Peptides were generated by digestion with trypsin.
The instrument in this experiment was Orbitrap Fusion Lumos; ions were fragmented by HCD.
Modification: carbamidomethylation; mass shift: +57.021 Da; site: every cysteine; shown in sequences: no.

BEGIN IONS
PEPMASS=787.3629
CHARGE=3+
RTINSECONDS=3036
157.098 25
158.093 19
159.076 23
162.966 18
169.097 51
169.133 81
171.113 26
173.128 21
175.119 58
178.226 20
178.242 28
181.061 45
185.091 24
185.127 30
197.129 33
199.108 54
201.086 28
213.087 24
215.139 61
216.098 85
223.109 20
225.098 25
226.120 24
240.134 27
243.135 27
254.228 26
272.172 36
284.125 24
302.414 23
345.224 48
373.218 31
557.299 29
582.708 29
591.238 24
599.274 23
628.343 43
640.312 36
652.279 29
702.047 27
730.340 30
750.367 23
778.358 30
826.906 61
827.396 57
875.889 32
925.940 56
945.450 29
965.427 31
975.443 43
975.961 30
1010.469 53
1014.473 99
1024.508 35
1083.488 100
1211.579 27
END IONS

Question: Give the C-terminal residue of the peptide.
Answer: R (arginine).

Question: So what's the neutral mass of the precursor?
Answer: The m/z less the proton mass (1.00728), all multiplied by 3, is 2359.067 Da.

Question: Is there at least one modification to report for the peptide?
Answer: Yes, this peptide carries phosphorylation on S12.

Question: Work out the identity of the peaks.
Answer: {"158.093": "y1-NH3", "175.119": "y1", "216.098": "b2", "284.125": "internal APD", "345.224": "y3", "557.299": "y5", "591.238": "y10 2+", "628.343": "y6", "640.312": "internal PTPVMN", "826.906": "y15-H3PO4 2+", "875.889": "y15 2+", "925.940": "y17-H3PO4 2+", "1014.473": "y9", "1083.488": "y10-H3PO4", "1211.579": "y11-H3PO4"}

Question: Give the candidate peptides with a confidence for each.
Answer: SQPVPTPVMNKS(+79.97)PCEAPDGLR
Assignment confidence: firm

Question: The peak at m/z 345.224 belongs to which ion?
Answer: mz=345.224; ion=y3; description=the last 3 residues (GLR), charge 1+

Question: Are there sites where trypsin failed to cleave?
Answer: Yes, 1; the enzyme did not cut after K11.

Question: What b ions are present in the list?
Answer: b2.

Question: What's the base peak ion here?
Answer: That peak, m/z 1083.488, is y10-H3PO4: the last 10 residues (SPCEAPDGLR), charge 1+ after loss of phosphoric acid.